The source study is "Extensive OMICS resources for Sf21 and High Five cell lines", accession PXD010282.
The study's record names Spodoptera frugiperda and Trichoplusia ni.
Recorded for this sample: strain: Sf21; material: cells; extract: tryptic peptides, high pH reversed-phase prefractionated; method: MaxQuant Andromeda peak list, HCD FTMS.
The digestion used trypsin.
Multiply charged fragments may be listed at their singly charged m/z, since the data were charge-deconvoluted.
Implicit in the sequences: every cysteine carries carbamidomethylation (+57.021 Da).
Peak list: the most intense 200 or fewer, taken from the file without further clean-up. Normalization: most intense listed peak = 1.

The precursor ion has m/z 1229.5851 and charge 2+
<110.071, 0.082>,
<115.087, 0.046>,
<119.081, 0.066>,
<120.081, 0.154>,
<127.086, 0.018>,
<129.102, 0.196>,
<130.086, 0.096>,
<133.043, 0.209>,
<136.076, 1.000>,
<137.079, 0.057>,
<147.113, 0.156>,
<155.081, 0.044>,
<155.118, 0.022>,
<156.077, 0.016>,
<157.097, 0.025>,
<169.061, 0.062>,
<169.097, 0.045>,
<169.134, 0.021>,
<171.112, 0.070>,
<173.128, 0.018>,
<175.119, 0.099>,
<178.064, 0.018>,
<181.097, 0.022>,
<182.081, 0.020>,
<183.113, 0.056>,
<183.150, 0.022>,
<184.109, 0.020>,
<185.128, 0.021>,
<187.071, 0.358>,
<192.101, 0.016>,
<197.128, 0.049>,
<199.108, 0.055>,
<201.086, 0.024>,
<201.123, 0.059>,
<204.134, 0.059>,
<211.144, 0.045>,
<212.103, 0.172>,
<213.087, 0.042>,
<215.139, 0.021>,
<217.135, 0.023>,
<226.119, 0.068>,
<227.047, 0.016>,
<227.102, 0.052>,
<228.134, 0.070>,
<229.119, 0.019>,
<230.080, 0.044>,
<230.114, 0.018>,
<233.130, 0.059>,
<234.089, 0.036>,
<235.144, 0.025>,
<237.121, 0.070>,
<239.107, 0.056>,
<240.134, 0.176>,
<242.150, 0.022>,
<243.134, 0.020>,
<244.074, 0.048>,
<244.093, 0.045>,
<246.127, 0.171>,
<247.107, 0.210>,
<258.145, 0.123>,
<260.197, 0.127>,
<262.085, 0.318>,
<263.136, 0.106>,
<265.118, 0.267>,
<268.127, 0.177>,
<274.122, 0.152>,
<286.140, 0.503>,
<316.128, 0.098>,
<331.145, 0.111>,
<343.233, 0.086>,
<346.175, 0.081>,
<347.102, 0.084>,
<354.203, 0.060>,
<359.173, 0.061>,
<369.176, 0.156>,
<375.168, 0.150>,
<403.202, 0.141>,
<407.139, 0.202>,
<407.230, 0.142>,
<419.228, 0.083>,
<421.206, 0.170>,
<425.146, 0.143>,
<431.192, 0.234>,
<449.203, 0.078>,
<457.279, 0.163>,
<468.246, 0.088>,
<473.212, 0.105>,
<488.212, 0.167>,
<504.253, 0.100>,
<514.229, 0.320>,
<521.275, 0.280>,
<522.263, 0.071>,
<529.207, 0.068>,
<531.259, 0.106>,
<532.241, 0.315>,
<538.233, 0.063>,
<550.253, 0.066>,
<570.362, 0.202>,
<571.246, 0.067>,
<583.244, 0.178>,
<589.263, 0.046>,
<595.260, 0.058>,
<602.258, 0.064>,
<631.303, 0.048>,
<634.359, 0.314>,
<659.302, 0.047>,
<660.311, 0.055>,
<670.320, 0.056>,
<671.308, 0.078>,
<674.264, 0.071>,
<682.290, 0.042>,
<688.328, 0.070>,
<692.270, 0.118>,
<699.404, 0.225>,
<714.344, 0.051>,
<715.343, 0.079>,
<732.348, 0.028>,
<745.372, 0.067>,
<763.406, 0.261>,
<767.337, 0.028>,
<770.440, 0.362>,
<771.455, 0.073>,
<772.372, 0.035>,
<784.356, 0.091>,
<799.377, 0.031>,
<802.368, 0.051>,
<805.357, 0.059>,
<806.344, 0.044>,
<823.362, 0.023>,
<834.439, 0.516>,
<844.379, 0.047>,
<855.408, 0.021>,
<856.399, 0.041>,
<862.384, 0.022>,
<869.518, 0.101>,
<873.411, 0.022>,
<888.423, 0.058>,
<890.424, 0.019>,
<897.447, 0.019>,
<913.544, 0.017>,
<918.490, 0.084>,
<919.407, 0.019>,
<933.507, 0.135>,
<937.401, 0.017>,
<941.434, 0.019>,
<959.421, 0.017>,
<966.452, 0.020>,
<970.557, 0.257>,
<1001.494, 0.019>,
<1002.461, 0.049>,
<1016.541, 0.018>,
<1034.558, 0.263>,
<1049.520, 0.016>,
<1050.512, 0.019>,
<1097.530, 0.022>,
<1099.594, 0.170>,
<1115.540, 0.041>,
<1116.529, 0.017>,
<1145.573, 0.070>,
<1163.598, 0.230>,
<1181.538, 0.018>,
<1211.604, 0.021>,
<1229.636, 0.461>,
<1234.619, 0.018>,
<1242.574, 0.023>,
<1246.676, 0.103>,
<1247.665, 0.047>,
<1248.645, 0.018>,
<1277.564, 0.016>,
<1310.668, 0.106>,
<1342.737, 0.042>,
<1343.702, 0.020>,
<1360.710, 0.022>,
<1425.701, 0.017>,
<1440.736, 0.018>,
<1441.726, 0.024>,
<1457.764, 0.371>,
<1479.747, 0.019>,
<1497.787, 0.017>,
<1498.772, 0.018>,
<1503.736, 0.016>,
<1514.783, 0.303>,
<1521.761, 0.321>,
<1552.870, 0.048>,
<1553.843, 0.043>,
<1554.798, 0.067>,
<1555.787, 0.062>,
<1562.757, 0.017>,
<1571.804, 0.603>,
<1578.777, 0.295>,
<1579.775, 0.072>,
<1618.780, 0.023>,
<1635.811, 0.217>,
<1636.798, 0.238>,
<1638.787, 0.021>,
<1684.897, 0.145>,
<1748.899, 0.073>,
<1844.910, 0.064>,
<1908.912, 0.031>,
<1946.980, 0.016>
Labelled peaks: [(147.113, "y1 +K"), (260.197, "y2 +L"), (407.230, "y3 +M(+15.99)"), (521.275, "y4 +N"), (634.359, "y5 +L"), (763.406, "y6 +E"), (834.439, "y7 +A"), (933.507, "y8 +V"), (1034.558, "y9 +T"), (1163.598, "y10 +E"), (1310.668, "y11 +F"), (1521.761, "y13 +PN"), (1578.777, "y14 +G"), (1635.811, "y15 +G"), (1748.899, "y16 +L"), (1908.912, "y17 +C"), (187.071, "b2 +EG"), (286.140, "b3 +V"), (449.203, "b4 +Y"), (550.253, "b5 +T"), (823.362, "b7 +CL"), (937.401, "b9 +GG"), (129.102, "y1-18"), (130.086, "y1-17"), (343.233, "y3-64"), (457.279, "y4-64"), (504.253, "y4-17"), (570.362, "y5-64"), (699.404, "y6-64"), (770.440, "y7-64"), (970.557, "y9-64"), (1016.541, "y9-18"), (1099.594, "y10-64"), (1145.573, "y10-18"), (1246.676, "y11-64"), (1360.710, "y12-64"), (1457.764, "y13-64"), (1503.736, "y13-18"), (1514.783, "y14-64"), (1571.804, "y15-64"), (1618.780, "y15-17"), (1684.897, "y16-64"), (1844.910, "y17-64"), (169.061, "b2-18"), (268.127, "b3-18"), (431.192, "b4-18"), (532.241, "b5-18"), (692.270, "b6-18"), (805.357, "b7-18"), (862.384, "b8-18"), (919.407, "b9-18"), (1277.564, "b12-18"), (258.145, "a3"), (421.206, "a4"), (127.086, "int. GP-28"), (155.081, "int. GP"), (157.097, "int. GV"), (171.112, "int. LG"), (173.128, "int. TV-28"), (183.113, "int. TV-18"), (184.109, "int. PN-28"), (201.086, "int. AE"), (201.123, "int. TV"), (212.103, "int. PN"), (215.139, "int. EL-28"), (228.134, "int. LN"), (234.089, "int. TC-28"), (237.121, "int. YT-28"), (243.134, "int. EL"), (244.074, "int. TC-18"), (246.127, "int. CL-28"), (247.107, "int. YT-18"), (262.085, "int. TC"), (265.118, "int. YT"), (274.122, "int. CL"), (331.145, "int. CLG"), (359.173, "int. PNF"), (375.168, "int. TCL"), (407.139, "int. YTC-18"), (425.146, "int. YTC"), (488.212, "int. PNFE"), (538.233, "int. YTCL"), (589.263, "int. PNFET"), (688.328, "int. PNFETV"), (120.081, "immonium F"), (133.043, "immonium C(cam)"), (136.076, "immonium Y"), (137.079, "immonium Y 13C"), (1579.775, "y14 13C")]
Possible peptides:
* EGVYTCLGGPNFETVAELNM(+15.99)LK: very strong
Molecular formula: C107H168N26O36S2
Theoretical neutral mass: 2457.1556 Da
Matched intensity: 69%
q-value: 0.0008
Precursor neutral mass: 2457.156 Da